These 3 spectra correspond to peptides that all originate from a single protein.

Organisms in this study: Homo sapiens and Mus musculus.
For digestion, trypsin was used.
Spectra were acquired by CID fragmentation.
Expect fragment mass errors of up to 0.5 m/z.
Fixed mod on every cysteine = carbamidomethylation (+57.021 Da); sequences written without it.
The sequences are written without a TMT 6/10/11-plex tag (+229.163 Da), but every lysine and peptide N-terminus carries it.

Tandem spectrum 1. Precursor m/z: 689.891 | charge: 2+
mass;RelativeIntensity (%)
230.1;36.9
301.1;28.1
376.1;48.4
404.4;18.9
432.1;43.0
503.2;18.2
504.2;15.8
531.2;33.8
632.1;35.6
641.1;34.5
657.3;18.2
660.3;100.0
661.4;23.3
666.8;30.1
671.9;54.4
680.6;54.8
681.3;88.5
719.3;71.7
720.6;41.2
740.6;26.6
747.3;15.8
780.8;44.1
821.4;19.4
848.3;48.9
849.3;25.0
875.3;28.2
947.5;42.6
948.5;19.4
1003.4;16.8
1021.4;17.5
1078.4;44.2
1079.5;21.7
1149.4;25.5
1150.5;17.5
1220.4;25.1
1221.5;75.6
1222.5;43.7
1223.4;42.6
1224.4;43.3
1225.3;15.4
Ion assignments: 376.1 [y_1]; 504.2 [y_2]; 632.1 [y_3]; 719.3 [y_4]; 848.3 [y_5]; 947.5 [y_6]; 1078.4 [y_7]; 301.1 [b_1]; 432.1 [b_2]; 531.2 [b_3]; 660.3 [b_4]; 747.3 [b_5]; 875.3 [b_6]; 1003.4 [b_7]; 503.2 [a_3]; 680.6 [precursor-H2O 2+]; 661.4 [b_4 M+1]; 849.3 [y_5 M+1]; 948.5 [y_6 M+1]; 1079.5 [y_7 M+1]
Candidate: AMVESQQK (prob. 99%)

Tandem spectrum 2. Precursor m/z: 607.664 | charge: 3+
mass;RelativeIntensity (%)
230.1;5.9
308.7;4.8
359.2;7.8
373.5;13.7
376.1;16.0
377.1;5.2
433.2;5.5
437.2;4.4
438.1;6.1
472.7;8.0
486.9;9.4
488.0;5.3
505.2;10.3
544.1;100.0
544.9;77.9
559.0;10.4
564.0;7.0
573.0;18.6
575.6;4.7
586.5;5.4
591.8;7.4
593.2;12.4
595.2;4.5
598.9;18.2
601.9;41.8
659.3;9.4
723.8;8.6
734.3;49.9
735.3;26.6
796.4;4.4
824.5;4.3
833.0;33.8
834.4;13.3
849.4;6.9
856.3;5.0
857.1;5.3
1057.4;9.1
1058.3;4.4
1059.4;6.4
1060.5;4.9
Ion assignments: 376.1 [y_1]; 505.2 [y_2]; 734.3 [y_5]; 849.4 [y_6]; 308.7 [b_3 2+]; 373.5 [b_4 2+]; 437.2 [b_5 2+]; 486.9 [b_6 2+]; 544.1 [b_7 2+]; 573.0 [b_8 2+]; 723.8 [b_11 2+]; 359.2 [y_1-NH3]; 856.3 [b_5-NH3]; 601.9 [precursor-H2O 3+]; 377.1 [y_1 M+1]; 735.3 [y_5 M+1]
Candidate: TREEQVDGATEK (prob. 99%)

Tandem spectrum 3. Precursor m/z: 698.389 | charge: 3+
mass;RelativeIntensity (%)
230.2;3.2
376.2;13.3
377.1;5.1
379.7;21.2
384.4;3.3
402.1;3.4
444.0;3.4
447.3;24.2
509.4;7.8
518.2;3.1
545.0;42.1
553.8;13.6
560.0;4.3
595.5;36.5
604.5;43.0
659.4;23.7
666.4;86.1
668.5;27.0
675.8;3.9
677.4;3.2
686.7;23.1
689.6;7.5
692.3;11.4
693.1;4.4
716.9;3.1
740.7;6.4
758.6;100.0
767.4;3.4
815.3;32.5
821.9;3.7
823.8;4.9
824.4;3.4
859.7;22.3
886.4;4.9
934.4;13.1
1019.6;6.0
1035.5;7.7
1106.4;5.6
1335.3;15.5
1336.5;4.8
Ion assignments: 376.2 [y_1]; 447.3 [y_2]; 379.7 [y_5 2+]; 886.4 [y_6]; 444.0 [y_6 2+]; 934.4 [b_7]; 1035.5 [b_8]; 518.2 [b_8 2+]; 1106.4 [b_9]; 553.8 [b_9 2+]; 604.5 [b_10 2+]; 668.5 [b_11 2+]; 716.9 [b_12 2+]; 767.4 [b_13 2+]; 859.7 [b_15 2+]; 509.4 [b_8-H2O 2+]; 545.0 [b_9-H2O 2+]; 595.5 [b_10-H2O 2+]; 659.4 [b_11-H2O 2+]; 758.6 [y_5 or b_13-H2O 2+]; 815.3 [b_14-H2O 2+ or y_14-H2O 2+]; 692.3 [precursor-H2O 3+]
Candidate: SESNSSITATQPTLAK (prob. 99%)

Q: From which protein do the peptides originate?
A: Dystonin (Dst, Q91ZU6, Mus musculus).